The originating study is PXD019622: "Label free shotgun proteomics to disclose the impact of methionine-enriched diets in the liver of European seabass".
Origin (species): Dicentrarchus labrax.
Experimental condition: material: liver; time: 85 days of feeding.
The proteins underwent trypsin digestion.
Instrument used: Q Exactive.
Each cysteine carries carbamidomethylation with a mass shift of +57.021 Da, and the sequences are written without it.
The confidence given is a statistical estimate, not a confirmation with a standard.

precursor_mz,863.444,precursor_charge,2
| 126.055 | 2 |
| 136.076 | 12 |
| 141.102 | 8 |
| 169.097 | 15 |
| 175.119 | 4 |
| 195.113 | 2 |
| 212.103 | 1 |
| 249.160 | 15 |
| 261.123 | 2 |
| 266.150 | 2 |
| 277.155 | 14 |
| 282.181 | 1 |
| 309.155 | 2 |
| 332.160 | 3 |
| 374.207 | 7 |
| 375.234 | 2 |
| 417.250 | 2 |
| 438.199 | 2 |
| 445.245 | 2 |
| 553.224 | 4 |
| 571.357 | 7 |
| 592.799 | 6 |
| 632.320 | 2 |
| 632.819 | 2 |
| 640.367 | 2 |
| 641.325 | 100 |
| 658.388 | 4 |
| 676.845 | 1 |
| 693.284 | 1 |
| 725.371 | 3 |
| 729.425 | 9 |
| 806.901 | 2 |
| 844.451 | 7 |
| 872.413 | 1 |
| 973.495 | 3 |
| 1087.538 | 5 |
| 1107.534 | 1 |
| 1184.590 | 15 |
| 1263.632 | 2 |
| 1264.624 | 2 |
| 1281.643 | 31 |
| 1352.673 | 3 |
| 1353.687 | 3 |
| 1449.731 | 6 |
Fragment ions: 175.119 [y1], 375.234 [y3], 571.357 [y5], 658.388 [y6], 729.425 [y7], 844.451 [y8], 973.495 [y9], 1087.538 [y10], 1184.590 [y11], 592.799 [y11(2+)], 1281.643 [y12], 641.325 [y12(2+)], 1352.673 [y13], 676.845 [y13(2+)], 1449.731 [y14], 725.371 [y14(2+)], 806.901 [y15(2+)], 277.155 [b2], 374.207 [b3], 445.245 [b4], 1263.632 [y12-H2O], 1264.624 [y12-NH3], 632.320 [y12-H2O(2+)], 249.160 [a2], 417.250 [a4], 141.102 [int. PA-CO], 169.097 [int. PA], 195.113 [int. PP], 212.103 [int. PN], 261.123 [int. YP], 266.150 [int. PAP], 309.155 [int. PPN], 332.160 [int. YPA], 438.199 [int. PPNE], 553.224 [int. PPNED], 136.076 [Y immonium], 632.819 [y12-H2O(2+) M+1], 1353.687 [y13 M+1]
Suggested sequence: LYPAPPNEDASPVSLR
Assignment confidence: 99%
Modifications: none
Elemental formula: C77H120N20O25
Share of listed intensity explained: 97%
Observed mass: 1724.873 Da
Residues whose order the peaks leave open: P12-V13, S14-L15